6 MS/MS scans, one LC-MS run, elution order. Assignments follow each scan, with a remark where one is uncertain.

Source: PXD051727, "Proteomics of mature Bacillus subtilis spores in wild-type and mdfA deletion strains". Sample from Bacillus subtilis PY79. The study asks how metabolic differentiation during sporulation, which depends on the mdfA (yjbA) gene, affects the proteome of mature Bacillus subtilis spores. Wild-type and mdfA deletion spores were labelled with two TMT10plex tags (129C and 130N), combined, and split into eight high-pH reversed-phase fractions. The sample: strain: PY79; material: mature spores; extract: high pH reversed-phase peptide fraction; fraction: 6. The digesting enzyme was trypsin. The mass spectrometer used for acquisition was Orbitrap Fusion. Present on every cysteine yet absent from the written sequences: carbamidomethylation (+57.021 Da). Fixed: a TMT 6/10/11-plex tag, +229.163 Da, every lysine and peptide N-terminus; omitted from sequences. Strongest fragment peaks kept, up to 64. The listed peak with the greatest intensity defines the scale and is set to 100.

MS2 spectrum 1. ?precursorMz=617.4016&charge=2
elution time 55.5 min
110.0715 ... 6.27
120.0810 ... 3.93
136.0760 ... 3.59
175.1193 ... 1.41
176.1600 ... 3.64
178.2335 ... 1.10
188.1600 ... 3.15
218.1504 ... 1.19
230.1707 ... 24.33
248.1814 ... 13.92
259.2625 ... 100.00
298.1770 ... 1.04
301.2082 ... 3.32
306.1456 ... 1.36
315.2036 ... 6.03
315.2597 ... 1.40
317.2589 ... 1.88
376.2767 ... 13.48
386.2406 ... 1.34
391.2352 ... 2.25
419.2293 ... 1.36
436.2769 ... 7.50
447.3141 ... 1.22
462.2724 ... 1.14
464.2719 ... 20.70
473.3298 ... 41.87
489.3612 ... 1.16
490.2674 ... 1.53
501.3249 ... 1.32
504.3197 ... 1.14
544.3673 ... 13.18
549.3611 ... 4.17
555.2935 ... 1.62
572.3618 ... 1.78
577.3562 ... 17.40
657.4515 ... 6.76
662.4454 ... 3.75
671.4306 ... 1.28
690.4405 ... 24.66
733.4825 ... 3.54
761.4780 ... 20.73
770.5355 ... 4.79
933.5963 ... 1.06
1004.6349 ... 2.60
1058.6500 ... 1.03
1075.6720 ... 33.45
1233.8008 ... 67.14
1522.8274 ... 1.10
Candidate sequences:
* AISIFPK: very low
What each peak is: y1+ at 376.2767; y2+ at 473.3298; y4+ at 733.4825; y6+ at 933.5963; b1+ at 301.2082; b3+ at 501.3249; b5+ at 761.4780; precursor+ at 1233.8008; imm(F) at 120.0810; intact tag at 230.1707

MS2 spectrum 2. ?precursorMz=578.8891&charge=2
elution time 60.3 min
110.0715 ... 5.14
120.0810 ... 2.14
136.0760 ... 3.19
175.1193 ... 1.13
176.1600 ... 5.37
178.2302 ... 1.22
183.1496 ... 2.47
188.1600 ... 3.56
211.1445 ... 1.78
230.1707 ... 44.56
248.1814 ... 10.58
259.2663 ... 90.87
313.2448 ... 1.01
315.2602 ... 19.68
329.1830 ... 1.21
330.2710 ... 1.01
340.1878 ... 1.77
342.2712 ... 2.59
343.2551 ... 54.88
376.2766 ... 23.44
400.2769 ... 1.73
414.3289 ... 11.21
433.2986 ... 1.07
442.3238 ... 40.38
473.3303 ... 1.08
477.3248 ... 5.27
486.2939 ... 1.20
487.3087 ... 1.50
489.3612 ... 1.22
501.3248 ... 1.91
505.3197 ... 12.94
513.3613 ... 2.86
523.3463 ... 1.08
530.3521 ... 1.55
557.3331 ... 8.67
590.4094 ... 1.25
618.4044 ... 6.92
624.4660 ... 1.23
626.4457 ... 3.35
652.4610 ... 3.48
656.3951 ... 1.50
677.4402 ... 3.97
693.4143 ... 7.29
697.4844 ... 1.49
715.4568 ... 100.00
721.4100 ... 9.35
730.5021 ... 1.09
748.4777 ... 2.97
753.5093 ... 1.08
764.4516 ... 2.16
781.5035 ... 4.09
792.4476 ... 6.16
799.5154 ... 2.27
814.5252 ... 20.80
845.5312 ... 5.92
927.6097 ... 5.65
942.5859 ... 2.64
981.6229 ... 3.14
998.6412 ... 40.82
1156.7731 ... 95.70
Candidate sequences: no reliable match

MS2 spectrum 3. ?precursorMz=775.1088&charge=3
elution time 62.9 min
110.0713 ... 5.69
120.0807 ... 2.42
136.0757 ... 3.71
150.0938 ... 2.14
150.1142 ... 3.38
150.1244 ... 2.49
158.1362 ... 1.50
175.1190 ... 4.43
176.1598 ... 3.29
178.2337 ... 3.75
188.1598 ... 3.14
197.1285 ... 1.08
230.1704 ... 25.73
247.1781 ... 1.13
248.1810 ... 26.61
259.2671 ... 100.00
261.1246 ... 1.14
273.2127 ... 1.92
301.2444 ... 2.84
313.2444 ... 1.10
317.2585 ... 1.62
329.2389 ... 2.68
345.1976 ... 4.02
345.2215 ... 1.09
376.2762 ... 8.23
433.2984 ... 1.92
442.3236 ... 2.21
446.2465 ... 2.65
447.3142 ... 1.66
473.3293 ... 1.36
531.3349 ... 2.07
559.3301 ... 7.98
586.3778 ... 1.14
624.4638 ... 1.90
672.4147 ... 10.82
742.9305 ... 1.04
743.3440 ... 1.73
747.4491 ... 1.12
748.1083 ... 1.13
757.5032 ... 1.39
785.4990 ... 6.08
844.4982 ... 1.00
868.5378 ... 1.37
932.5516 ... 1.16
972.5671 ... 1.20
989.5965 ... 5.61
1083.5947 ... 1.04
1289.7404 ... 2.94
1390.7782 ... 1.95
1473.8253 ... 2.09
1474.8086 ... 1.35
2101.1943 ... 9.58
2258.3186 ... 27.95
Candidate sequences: none found

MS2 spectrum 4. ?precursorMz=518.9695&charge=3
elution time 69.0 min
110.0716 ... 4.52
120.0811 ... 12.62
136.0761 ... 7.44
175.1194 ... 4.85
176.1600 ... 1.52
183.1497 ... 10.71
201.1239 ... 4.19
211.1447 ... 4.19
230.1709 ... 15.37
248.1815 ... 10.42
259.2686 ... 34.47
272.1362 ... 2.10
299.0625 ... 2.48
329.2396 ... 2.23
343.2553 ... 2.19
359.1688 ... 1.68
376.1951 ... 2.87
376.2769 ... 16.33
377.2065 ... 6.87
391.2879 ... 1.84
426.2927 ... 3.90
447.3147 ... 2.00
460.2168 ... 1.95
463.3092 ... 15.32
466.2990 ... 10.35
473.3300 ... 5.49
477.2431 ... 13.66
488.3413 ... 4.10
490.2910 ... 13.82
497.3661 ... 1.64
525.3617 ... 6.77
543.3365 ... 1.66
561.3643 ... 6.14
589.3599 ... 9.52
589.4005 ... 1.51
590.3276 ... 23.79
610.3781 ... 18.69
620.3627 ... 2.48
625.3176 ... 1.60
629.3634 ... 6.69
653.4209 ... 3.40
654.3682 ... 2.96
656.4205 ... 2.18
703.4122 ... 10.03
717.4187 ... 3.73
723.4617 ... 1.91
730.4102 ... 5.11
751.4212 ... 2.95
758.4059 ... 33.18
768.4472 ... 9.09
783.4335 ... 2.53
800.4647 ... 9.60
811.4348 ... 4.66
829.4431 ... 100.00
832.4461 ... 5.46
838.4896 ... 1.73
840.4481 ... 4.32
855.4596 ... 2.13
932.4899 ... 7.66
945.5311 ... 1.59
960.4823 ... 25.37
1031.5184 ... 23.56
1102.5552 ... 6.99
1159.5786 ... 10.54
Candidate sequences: not identified

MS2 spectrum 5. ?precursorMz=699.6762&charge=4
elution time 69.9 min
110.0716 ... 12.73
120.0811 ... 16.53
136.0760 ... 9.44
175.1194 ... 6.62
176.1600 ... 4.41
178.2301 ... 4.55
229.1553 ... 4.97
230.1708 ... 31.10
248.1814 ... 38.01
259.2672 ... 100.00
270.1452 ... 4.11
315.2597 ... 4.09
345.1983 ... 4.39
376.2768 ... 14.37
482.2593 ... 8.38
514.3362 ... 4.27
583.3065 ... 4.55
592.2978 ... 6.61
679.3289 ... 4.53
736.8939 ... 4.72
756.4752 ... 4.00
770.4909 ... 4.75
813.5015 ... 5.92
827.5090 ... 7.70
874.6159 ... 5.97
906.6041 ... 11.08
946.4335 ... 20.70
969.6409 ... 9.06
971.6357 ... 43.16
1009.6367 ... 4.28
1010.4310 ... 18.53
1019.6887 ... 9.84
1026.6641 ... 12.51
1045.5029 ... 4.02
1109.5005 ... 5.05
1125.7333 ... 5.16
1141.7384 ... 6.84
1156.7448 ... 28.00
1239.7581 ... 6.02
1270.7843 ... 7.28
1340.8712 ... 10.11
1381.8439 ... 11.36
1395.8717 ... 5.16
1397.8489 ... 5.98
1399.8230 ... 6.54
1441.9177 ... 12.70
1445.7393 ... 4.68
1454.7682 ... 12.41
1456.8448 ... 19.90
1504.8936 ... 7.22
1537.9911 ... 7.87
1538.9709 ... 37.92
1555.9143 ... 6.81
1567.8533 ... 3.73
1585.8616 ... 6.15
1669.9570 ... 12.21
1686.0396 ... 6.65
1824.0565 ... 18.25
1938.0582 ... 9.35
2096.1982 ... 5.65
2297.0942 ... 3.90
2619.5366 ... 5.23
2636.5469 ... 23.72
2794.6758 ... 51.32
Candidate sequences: none found

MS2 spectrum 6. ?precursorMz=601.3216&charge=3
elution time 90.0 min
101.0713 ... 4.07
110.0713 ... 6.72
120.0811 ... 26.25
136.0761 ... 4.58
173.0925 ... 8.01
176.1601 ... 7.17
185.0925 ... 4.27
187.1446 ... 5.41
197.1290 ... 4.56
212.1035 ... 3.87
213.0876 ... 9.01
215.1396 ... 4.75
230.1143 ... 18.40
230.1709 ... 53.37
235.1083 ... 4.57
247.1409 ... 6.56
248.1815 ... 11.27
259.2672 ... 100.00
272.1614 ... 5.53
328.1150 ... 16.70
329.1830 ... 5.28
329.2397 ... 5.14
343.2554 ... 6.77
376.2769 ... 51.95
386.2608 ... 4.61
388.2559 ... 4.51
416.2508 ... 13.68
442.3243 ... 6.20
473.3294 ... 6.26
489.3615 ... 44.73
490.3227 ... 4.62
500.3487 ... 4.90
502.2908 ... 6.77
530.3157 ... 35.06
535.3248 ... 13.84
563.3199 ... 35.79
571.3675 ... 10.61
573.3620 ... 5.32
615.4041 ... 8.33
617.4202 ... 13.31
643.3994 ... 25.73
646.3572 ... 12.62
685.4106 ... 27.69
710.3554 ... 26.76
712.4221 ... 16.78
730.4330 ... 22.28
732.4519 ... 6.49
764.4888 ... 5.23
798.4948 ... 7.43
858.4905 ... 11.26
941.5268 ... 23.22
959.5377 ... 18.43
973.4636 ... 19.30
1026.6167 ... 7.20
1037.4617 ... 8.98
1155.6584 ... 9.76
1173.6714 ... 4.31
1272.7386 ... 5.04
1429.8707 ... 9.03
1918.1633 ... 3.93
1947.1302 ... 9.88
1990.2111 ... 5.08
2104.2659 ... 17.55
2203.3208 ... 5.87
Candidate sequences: no reliable match